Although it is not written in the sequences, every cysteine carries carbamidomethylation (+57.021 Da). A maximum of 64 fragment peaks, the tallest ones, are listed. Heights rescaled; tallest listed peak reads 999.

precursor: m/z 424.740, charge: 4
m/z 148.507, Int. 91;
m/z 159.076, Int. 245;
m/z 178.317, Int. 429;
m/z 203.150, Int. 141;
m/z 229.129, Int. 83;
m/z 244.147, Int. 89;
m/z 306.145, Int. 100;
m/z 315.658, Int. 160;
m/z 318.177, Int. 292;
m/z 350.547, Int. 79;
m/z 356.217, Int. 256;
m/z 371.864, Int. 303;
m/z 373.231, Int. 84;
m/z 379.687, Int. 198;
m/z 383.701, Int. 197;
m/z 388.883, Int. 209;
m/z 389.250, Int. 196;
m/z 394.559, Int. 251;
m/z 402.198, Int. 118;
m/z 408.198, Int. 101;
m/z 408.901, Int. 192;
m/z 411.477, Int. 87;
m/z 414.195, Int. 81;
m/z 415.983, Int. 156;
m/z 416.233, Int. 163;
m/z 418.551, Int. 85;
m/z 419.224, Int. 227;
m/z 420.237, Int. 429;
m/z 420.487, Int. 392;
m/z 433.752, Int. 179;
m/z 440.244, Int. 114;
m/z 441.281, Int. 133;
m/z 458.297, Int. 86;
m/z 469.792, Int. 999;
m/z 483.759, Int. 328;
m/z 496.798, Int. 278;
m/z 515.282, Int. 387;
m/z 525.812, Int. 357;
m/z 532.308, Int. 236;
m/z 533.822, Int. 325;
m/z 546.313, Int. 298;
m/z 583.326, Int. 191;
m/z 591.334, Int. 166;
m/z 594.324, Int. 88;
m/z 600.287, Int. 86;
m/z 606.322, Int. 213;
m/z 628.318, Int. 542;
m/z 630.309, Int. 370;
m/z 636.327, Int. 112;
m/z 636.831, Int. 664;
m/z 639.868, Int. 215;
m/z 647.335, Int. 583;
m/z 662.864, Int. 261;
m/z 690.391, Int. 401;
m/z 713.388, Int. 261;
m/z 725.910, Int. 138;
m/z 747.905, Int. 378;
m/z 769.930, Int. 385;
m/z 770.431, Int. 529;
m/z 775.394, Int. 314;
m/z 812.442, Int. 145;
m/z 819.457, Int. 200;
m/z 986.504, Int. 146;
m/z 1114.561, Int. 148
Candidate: KGDTLDQGGKPPLTLR
How sure: 0.99
Next best: none found
Elemental formula: C73H126N22O24; Calculated mass: 1694.9315 Da; Matched intensity: 61%
Peak assignments: 469.792 y(9)^2+; 647.335 c(6); 770.431 c(15)^2+ isotope; 420.237 p-H2O^4+; 690.391 z(13)^2+; 420.487 p-NH3^4+; 515.282 b(5); 769.930 c(15)^2+; 747.905 z(14)^2+; 630.309 b(6); 525.812 z(10)^2+; 533.822 y(10)^2+; 775.394 c(7); 318.177 c(3); 713.388 c(14)^2+; 662.864 c(13)^2+; 356.217 y(10)^3+; 394.559 y(11)^3+; 532.308 c(5); 419.224 c(4); 639.868 z(12)^2+; 606.322 c(12)^2+; 379.687 b(7)^2+; 389.250 y(3); 583.326 z(11)^2+; 591.334 y(11)^2+; 315.658 b(6)^2+; 203.150 c(2); 441.281 y(8)^2+; 402.198 b(4); 408.198 b(8)^2+; 373.231 z(3); 414.195 internal LDQG

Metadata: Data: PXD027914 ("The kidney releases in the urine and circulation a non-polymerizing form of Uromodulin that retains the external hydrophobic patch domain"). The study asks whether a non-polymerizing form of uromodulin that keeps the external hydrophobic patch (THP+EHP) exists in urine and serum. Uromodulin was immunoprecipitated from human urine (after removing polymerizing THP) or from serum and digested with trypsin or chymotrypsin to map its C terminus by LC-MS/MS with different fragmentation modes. Proteins were subjected to digestion with trypsin. Fragmentation by EThcD.